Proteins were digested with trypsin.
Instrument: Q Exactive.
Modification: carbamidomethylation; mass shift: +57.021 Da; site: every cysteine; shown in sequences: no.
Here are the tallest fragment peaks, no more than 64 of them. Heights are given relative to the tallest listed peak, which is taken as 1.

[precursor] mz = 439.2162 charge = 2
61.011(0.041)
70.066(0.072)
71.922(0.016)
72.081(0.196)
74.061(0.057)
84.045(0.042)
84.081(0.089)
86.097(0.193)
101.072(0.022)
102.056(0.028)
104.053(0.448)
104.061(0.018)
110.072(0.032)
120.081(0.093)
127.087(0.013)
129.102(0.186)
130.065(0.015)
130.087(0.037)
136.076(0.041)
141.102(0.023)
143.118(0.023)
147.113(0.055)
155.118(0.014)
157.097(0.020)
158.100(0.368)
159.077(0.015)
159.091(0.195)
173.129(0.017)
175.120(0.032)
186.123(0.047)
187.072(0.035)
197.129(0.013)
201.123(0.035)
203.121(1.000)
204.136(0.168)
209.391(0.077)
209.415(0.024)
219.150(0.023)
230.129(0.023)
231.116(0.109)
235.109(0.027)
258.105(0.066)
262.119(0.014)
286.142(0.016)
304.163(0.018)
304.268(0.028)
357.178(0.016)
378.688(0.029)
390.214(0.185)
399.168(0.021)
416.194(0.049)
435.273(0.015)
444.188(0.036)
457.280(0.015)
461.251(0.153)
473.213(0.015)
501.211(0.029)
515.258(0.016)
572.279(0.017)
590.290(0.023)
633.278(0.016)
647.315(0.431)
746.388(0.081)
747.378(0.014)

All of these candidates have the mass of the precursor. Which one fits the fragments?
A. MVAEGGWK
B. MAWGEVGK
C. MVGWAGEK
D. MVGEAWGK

Choose D, MVGEAWGK.

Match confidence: 99%
Fragment assignments:
m/z 72.081: V immonium
m/z 84.045: E-H2O immonium
m/z 84.081: K-NH3 immonium
m/z 102.056: E immonium
m/z 104.053: M immonium
m/z 129.102: y1-H2O
m/z 130.087: y1-NH3
m/z 147.113: y1
m/z 157.097: internal VG
m/z 159.077: internal GE-CO
m/z 159.091: W immonium
m/z 186.123: y2-H2O
m/z 187.072: internal GE
m/z 203.121: a2
m/z 204.136: y2
m/z 231.116: b2
m/z 286.142: internal VGE
m/z 357.178: internal VGEA
m/z 390.214: y3
m/z 399.168: b4-H2O
m/z 444.188: internal GEAW
m/z 461.251: y4
m/z 572.279: y5-H2O
m/z 590.290: y5
m/z 647.315: y6
m/z 746.388: y7